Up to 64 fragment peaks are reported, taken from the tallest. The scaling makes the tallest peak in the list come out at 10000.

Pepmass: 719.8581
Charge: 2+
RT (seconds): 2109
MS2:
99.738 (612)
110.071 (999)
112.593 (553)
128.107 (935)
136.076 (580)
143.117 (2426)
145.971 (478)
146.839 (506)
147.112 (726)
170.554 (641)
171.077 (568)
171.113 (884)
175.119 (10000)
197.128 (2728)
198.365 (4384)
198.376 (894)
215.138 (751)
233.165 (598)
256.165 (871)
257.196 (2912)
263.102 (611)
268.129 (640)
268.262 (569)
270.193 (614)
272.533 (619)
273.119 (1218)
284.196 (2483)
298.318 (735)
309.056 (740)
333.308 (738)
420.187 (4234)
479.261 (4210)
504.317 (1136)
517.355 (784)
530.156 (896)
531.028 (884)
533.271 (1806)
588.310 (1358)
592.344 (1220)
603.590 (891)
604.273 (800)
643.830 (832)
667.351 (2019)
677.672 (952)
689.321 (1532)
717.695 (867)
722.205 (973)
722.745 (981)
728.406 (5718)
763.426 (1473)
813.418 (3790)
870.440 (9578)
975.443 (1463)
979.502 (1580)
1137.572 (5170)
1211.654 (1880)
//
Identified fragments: 175.12: y(1); 588.31: y(6); 813.42: y(8); 870.44: y(9); 171.11: b(2); 143.12: a(2)
Possible peptides: {"GIPGPM[+15.9949]GPQGTTGPR": "90%"}
Modifications: oxidation on M6
Molecular formula: C60H99N19O20S
Calculated monoisotopic mass: 1437.7034 Da
Matched intensity: 28%
Observed mass: 1437.702 Da

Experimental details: The sample was obtained from Schistosoma mansoni. Recorded for this sample: material: esophageal fragment of adult worm; time: adult, 45 days after mouse infection. Cleaved with trypsin. The peptides were measured on Q Exactive HF.